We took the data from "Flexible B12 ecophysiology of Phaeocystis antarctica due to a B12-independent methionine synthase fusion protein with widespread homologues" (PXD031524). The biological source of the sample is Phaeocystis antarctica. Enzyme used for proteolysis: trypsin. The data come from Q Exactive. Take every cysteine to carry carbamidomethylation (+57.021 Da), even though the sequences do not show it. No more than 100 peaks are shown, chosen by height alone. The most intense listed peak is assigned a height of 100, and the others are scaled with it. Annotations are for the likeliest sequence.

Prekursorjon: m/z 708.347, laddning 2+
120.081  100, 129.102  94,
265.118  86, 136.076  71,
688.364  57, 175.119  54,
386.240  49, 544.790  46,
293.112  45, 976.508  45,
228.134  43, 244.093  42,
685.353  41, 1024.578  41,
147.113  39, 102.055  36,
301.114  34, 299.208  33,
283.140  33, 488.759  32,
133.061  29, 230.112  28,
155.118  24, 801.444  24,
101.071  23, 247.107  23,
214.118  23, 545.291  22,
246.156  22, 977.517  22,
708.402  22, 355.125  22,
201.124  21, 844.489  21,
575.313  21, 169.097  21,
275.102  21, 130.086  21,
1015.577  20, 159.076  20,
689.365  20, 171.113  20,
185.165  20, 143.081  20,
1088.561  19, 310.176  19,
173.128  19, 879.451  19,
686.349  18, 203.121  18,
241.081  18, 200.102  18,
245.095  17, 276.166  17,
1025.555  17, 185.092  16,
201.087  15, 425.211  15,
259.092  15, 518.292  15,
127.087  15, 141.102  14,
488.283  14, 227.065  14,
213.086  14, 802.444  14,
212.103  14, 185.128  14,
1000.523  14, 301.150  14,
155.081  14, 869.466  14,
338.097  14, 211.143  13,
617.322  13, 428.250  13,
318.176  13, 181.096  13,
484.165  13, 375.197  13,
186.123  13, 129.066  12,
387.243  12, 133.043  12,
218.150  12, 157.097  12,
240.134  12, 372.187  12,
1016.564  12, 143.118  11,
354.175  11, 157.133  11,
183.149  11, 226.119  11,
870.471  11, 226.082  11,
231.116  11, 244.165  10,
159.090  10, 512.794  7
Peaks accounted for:
- 147.11: y1+
- 310.18: y2+
- 879.45: y8+
- 976.51: y9+
- 488.76: y9++
- 293.11: b2+
- 129.10: y1-H2O+
- 130.09: y1-NH3+
- 275.10: b2-H2O+
- 102.06: a1+
- 265.12: a2+
- 283.14: PGQ internal
- 354.18: PGQA internal
- 425.21: PGQAA internal
- 101.07: immonium Q
- 120.08: immonium F
- 136.08: immonium Y
- 977.52: y9+ M+1
Proposed sequence: EYFPGQAAIEYK
Match probability: 0.90
Other candidates: n/a
Formula: C67H94N14O20
Calculated monoisotopic mass: 1414.6769 Da
Explained intensity: 31%
Species: Phaeocystis antarctica
Precursor neutral mass: 1414.679 Da
Residues the ladder does not order: E1-Y2, G5-E10
Apparently also in the isolation window: SAAMALAIPSDPAAK, 2+, precursor 707.38. Ions: b2+ 159.08, y2+ 218.15, b3+ 230.11, y4+ 386.24, y7+ 685.35, y9+ 869.47